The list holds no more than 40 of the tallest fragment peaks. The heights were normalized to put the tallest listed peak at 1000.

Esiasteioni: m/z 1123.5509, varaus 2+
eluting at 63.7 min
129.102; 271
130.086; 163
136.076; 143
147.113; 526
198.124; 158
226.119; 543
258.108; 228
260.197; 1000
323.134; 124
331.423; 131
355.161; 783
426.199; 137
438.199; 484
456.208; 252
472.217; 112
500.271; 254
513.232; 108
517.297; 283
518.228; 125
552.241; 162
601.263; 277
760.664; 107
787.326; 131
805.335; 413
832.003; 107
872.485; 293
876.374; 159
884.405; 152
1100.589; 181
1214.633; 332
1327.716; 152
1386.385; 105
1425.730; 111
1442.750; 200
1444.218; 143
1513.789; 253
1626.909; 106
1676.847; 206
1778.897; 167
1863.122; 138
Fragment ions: 147.11: y1 +K, 260.20: y2 +I, 517.30: y4 +QE, 872.49: y7 +NQI, 1100.59: y9 +LD, 1214.63: y11 +GG, 1327.72: y12 +I, 1442.75: y13 +D, 1513.79: y14 +A, 1676.85: y15 +Y, 129.10: y1-H2O, 130.09: y1-NH3, 500.27: y4-NH3, 1425.73: y13-NH3, 323.13: b3-NH3, 552.24: b5-H2O, 787.33: b7-NH3, 198.12: int. PQ-CO, 226.12: int. PQ, 258.11: int. QE, 355.16: int. PQE, 456.21: int. PQET, 136.08: imm(Y)
Candidates:
* [+43.0058]-APQETYADIGGLDNQIQEIK - 0.99
Modifications: carbamylation on the N-terminus
Monoisotopic mass: 2245.0863 Da
Precursor mass error: +0.4 ppm
Matched intensity: 69%
Backbone bonds with an ion: 10 of 19
From protein: 26S proteasome regulatory subunit 4 (PSMC1, P62191)
Organism: Homo sapiens
Observed mass: 2245.087 Da

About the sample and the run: The sample was prepared from Homo sapiens. Sample details: clinical group: histologically normal; time: adult; material: CD4+ T cells; extract: basic reversed-phase peptide fractionation; method: basic reversed-phase fractionation, LTQ Orbitrap Elite; fraction: 16. For digestion, trypsin was used. The experiment used HCD for fragmentation.